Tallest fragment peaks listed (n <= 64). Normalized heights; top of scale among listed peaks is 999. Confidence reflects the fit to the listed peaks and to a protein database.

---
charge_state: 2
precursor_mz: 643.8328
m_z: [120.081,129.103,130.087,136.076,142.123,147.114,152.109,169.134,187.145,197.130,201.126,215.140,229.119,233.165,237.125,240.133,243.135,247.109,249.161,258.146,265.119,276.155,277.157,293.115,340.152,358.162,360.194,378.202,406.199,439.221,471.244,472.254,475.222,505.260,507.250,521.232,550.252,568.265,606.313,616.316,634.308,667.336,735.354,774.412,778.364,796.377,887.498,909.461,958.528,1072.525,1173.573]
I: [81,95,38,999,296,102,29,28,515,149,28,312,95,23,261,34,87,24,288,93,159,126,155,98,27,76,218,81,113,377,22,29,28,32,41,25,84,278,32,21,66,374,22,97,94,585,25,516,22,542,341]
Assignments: 147.114 = y1 | 276.155 = y2 | 439.221 = y3 | 568.265 = y4 | 667.336 = y5 | 796.377 = y6 | 909.461 = y7 | 1072.525 = y8 | 1173.573 = y9 | 215.140 = b2 | 378.202 = b3 | 129.103 = y1-H2O | 130.087 = y1-NH3 | 258.146 = y2-H2O | 550.252 = y4-H2O | 778.364 = y6-H2O | 197.130 = b2-H2O | 360.194 = b3-H2O | 187.145 = a2 | 201.126 = internal EV-CO | 229.119 = internal EV | 237.125 = internal TY-CO | 243.135 = internal LE | 247.109 = internal TY-H2O | 249.161 = internal YL-CO | 265.119 = internal TY | 277.157 = internal YL | 293.115 = internal EY | 340.152 = internal EVE-H2O | 358.162 = internal EVE | 406.199 = internal YLE | 471.244 = internal LEVE | 507.250 = internal TYLE | 136.076 = imm(Y)
Peptide matches:
* ITYLEVEYEK 99%
Elemental formula: C60H91N11O20 | Explained intensity: 89% | Bonds covered: 9 of 9 | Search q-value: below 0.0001 | Observed mass: 1285.651 Da

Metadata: Sample: Arabidopsis thaliana. The sample: strain: Col-0; genotype: wild type; material: seedlings (cotyledons); treatment: lincomycin; time: 6 days after sowing; extract: soluble protein fraction. Digestion enzyme: trypsin. Instrument: Q Exactive.